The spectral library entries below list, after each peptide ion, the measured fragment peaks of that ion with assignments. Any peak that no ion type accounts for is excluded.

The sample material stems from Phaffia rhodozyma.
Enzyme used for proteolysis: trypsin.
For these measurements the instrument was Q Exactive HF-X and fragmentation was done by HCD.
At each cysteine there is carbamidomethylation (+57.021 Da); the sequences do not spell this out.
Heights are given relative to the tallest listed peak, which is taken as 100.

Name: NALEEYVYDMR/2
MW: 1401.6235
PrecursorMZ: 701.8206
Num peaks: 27
136.076 19 imm. Y
157.134 6 int. AL-CO
158.092 65 a2
175.119 22 y1
185.128 6 int. AL
186.087 72 b2
215.139 14 int. LE-CO
243.134 20 int. LE
259.092 5 int. EE
271.176 9 a3
281.161 10 b3-H2O
282.145 16 b3-NH3
299.171 60 b3
306.159 100 y2
372.175 7 int. LEE
421.185 9 y3
428.215 6 b4
544.218 7 y8-NH3²⁺
584.249 26 y4
683.317 29 y5
846.381 49 y6
957.412 6 y7-H2O
975.423 59 y7
1086.458 13 y8-H2O
1087.446 5 y8-NH3
1104.466 84 y8
1217.548 38 y9
Confidence in the match: almost certain, 99%

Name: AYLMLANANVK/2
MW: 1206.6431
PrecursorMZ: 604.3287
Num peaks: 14
129.102 56 y1-H2O
130.086 49 y1-NH3
136.076 89 imm. Y
147.113 88 y1
207.113 79 a2
235.107 100 b2
343.197 14 y3-NH3
348.191 54 b3
545.301 12 y5
616.341 52 y6
645.347 12 b6-H2O
729.425 56 y7
860.461 51 y8
973.550 18 y9
Confidence in the match: almost certain, 99%

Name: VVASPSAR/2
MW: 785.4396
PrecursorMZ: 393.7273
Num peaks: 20
112.087 3 imm. R-NH3
141.066 5 int. AS-H2O
143.118 5 int. VA-CO
158.093 3 y1-NH3
159.077 5 int. AS
171.113 4 int. VA
171.149 67 a2
175.119 22 y1
199.144 24 b2
207.113 4 y4-NH3²⁺
215.624 6 y4²⁺
246.156 3 y2
250.135 3 y5-H2O²⁺
270.182 3 b3
413.214 8 y4-NH3
430.241 15 y4
517.273 18 y5
570.299 6 y6-H2O
588.310 100 y6
687.379 12 y7
Confidence in the match: almost certain, 99%

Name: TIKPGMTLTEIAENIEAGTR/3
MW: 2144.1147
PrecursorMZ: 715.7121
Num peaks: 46
155.081 5 int. PG
175.119 15 y1
185.128 6 int. IA
187.144 53 a2
197.128 5 b2-H2O
200.140 7 int. NI-CO
201.087 12 int. AE
213.087 6 int. TE-H2O
215.139 31 b2
228.134 5 int. NI
231.098 15 int. TE
242.186 5 int. IK
315.130 8 int. AEN
333.188 25 y3
343.233 5 b3
344.181 6 int. LTE
404.225 53 y4
414.215 5 int. KPGM
463.262 17 b9-H2O²⁺
472.267 8 b9²⁺
500.253 10 int. PGMTL
515.260 13 y5-H2O
527.783 13 b10-H2O²⁺
533.267 90 y5
536.788 8 b10²⁺
628.348 16 b6
646.351 36 y6
711.384 14 b7-H2O
729.396 19 b7
743.367 8 y7-NH3
760.394 61 y7
842.481 12 b8
871.424 8 y8-H2O
872.413 13 y8-NH3
889.437 78 y8
925.525 7 b9-H2O
942.467 5 y9-H2O
943.439 12 y9-NH3
943.530 5 b9
960.474 100 y9
1054.559 8 b10-H2O
1056.540 5 y10-NH3
1072.570 38 b10
1073.564 41 y10
1202.597 9 y11
1303.647 7 y12
Confidence in the match: almost certain, 99%